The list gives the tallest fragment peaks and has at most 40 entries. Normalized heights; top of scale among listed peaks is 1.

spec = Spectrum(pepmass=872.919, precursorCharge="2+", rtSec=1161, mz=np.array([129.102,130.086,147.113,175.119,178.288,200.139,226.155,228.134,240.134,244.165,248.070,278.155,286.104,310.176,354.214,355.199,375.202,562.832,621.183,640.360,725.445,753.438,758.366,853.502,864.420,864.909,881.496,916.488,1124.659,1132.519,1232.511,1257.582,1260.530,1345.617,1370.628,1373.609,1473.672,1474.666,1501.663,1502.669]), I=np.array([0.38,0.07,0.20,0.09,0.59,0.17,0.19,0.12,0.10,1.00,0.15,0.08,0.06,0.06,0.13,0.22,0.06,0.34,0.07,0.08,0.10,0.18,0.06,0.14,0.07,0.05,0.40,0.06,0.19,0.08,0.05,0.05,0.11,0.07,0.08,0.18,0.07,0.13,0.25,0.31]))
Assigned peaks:
* 147.11 = y1 +K
* 244.17 = y2 +P
* 1124.66 = y9
* 562.83 = y9++
* 248.07 = b2 +SC(+57.02)
* 621.18 = b5 +EED
* 1260.53 = b10
* 1373.61 = b11 +L
* 1501.66 = b12 +Q
* 129.10 = y1-H2O
* 130.09 = y1-NH3
* 226.16 = y2-H2O
* 354.21 = y3-H2O
* 355.20 = y3-NH3
* 1345.62 = a11
* 1473.67 = a12
* 640.36 = int. PRWSI
* 753.44 = int. PRWSIL
* 1502.67 = b12 M+1
Sequence: SC(+57.02)EEDPRWSILQPK
Match probability: 90%
PTMs: carbamidomethylation on C2 | Elemental formula: C75H117N21O25S | Explained intensity: 62% | Cleavages seen: 6 of 13 | Taxon: Mus musculus | Measured neutral mass: 1743.823 Da | Order taken from the database: S1-C2, E3-D5, P6-I10

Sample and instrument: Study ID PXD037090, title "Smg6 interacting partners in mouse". Sample origin: Mus musculus. Experimental condition: material: chromatoid body from testis; genotype: control (Smg6 floxed, Ngn3-Cre negative); extract: DDX4 immunoprecipitation (chromatoid body isolation). The proteins had been digested by trypsin. The spectra come from LTQ Orbitrap Elite, and fragmentation was by HCD.